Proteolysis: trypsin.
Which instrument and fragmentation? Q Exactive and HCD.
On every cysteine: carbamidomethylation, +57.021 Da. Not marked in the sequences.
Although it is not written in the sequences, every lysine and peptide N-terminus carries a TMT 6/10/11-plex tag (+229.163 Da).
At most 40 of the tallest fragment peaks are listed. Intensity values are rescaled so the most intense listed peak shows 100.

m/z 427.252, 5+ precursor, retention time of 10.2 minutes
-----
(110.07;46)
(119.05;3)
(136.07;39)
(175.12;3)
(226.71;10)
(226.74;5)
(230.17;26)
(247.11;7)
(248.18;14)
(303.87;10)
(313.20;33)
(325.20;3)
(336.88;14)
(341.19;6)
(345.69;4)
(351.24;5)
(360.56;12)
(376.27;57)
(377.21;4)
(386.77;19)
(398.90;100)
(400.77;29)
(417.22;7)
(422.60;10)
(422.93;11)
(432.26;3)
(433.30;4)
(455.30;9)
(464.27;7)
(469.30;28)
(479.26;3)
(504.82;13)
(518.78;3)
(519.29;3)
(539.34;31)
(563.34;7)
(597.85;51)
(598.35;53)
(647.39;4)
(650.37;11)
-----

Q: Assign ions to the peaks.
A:
ion	m/z
y1 +K	376.27
y2 +Y	539.34
b3 2+ +KGG	351.24
b4 2+ +V	400.77
b5 2+ +H	469.30
b5 3+	313.20
b6 2+ +A	504.82
b6 3+	336.88
b7 3+ +A	360.56
b8 2+ +D	597.85
b8 3+	398.90
b9 2+ +V	647.39
y3-NH3	650.37
imm. H	110.07
imm. Y	136.07
intact tag	230.17
b8 2+ 13C	598.35

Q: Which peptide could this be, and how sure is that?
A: KGGVHAADVATQYK
Match confidence: very strong, 99%
Not ruled out: nothing close

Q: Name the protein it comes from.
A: Mitochondrial outer membrane protein porin 2 (VDAC2, Q9FJX3), residues 48 to 61 (shared; other genes: 2).

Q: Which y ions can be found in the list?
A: y1 and y2.